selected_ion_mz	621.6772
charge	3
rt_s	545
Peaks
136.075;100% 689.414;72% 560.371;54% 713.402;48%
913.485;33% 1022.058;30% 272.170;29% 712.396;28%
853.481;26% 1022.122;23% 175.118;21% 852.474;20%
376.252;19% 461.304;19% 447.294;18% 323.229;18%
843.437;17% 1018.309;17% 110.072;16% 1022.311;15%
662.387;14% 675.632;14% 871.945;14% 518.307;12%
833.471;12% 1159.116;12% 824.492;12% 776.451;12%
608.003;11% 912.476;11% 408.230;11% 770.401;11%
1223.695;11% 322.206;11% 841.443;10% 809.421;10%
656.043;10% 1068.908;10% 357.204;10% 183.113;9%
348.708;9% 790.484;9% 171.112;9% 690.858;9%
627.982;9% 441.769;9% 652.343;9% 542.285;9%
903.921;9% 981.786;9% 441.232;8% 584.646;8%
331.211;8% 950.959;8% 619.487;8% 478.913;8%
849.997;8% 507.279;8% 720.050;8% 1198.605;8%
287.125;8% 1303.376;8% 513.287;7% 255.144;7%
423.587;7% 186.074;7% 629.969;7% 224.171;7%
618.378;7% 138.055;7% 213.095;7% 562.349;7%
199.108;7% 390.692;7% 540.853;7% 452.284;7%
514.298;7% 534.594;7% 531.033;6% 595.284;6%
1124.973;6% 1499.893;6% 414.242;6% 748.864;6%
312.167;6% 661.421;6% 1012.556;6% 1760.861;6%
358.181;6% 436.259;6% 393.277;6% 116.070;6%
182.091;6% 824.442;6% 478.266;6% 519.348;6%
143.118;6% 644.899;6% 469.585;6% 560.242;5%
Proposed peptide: (tmtpro)-AALEYVAEPTLEPR, 0.99
Chemical formula: C78[13C]7H136N18[15N]2O26 | Share of listed intensity explained: 32% | Cleavages seen: 11 of 13 | From protein: Kinase non-catalytic C-lobe domain-containing protein 1 (KNDC1, Q76NI1) | Observed mass: 1862.010 Da | Residues whose order the peaks leave open: P9-T10, L11-E12
Explained peaks: y1 at 175.12, y2 at 272.17, y4 at 514.30, y6 at 712.40, y7 at 841.44, y8 at 912.48, b1 at 376.25, b2 at 447.29, b3 at 560.37, b4 at 689.41, b5 at 852.47, y2-NH3 at 255.14, a4 at 661.42, int(EPTL) at 441.23, imm. Y at 136.08

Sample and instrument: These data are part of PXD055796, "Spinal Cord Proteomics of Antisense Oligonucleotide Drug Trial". Origin (species): Homo sapiens. Sample details: run type: fraction series; material: spinal cord tissue; extract: high-pH reversed-phase peptide fraction; fraction: 62. Enzyme: trypsin. The instrument was Orbitrap Astral, and the fragmentation method was HCD.